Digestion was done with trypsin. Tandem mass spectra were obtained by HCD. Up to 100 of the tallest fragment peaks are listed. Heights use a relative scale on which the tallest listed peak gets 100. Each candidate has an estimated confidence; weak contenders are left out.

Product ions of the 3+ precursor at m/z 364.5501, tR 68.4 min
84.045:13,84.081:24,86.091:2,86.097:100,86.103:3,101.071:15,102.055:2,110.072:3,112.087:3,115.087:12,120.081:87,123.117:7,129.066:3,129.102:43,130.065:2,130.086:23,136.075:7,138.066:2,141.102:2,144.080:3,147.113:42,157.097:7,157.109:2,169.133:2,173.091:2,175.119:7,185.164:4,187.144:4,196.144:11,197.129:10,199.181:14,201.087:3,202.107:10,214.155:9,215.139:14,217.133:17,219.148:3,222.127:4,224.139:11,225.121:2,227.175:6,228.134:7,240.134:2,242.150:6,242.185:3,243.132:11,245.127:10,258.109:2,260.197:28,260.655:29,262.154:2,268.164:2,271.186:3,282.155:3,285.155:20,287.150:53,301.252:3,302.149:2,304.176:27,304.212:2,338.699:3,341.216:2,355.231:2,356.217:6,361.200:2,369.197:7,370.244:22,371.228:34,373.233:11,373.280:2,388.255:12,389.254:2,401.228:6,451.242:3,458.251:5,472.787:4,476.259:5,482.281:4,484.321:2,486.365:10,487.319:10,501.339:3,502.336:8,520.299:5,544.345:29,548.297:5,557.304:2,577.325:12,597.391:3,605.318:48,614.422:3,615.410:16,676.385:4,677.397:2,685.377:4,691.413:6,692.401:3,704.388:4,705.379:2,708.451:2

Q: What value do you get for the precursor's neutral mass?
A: 1090.628 Da, obtained as 3 × (m/z − 1.00728).

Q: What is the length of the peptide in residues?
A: Residues: 9.

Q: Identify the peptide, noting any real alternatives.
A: FRPFGVQIK
Match probability: 0.99

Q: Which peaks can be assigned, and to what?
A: 147.113 (y1) | 260.197 (y2) | 388.255 (y3) | 487.319 (y4) | 544.345 (y5) | 691.413 (y6) | 472.787 (y8 2+) | 304.176 (b2) | 401.228 (b3) | 548.297 (b4) | 605.318 (b5) | 704.388 (b6) | 129.102 (y1-H2O) | 130.086 (y1-NH3) | 242.185 (y2-H2O) | 370.244 (y3-H2O) | 371.228 (y3-NH3) | 287.150 (b2-NH3) | 144.080 (b2-NH3 2+) | 373.233 (a3) | 520.299 (a4) | 577.325 (a5) | 157.097 (internal-GV) | 214.155 (internal-QI-CO) | 217.133 (internal-PF-CO) | 228.134 (internal-VQ) | 242.150 (internal-QI) | 245.127 (internal-PF) | 285.155 (internal-GVQ) | 302.149 (internal-PFG) | 341.216 (internal-VQI) | 458.251 (internal-RPFG) | 84.045 (imm Q-NH3) | 84.081 (imm K-NH3) | 86.097 (imm L/I) | 101.071 (imm Q) | 112.087 (imm R-NH3) | 120.081 (imm F)

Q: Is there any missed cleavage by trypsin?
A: The peptide contains none.

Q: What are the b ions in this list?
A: b2, b3, b4, b5 and b6.

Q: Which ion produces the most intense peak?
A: m/z 86.097 corresponds to imm L/I, i.e. the immonium ion of leucine or isoleucine.